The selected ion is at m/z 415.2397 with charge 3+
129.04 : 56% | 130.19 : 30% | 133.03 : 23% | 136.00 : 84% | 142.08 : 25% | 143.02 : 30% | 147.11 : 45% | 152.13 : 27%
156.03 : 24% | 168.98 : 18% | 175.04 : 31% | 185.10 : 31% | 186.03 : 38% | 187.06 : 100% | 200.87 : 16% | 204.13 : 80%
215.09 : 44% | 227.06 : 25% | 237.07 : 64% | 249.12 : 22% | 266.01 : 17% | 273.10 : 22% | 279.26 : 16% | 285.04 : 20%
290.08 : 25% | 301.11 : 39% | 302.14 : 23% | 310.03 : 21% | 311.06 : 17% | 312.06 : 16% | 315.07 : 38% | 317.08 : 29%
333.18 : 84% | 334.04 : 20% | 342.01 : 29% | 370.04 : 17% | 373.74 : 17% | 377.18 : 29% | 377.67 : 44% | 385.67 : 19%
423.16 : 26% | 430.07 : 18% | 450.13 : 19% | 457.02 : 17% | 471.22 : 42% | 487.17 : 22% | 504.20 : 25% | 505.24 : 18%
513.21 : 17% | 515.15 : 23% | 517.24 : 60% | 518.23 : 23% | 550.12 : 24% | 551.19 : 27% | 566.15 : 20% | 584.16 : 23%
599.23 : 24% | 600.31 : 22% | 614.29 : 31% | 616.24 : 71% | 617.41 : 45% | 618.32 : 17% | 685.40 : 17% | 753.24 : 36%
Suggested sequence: LTLYHVAIEGK (0.99)
PTMs: none; Calculated monoisotopic mass: 1242.6972 Da; Error: +0.0 ppm; Intensity explained: 40%; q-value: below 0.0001; From protein: Serine/threonine protein kinase (Tery_1814, Q114K3); Taxon: Trichodesmium erythraeum; Neutral mass: 1242.697 Da; Stretches of unproven order: L1-T2, L3-Y4, A7-I8
Peak identities:
m/z 147.11: y1
m/z 204.13: y2
m/z 333.18: y3
m/z 517.24: y5
m/z 616.24: y6
m/z 753.24: y7
m/z 377.18: y7(2+)
m/z 515.15: y9(2+)
m/z 215.09: b2
m/z 129.04: y1-H2O
m/z 186.03: y2-H2O
m/z 187.06: a2
m/z 315.07: b5(2+) or y3-H2O
m/z 136.00: imm Y
m/z 518.23: y5 13C

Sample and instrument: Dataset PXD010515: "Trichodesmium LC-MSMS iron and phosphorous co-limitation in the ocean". Species of origin: Trichodesmium erythraeum IMS101. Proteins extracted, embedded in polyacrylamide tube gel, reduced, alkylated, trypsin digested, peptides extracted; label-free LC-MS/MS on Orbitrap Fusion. Sample conditions: strain: IMS101. The protease here was trypsin. These spectra were measured on Orbitrap Fusion. MS2 resolution: low (0.5 m/z tolerance).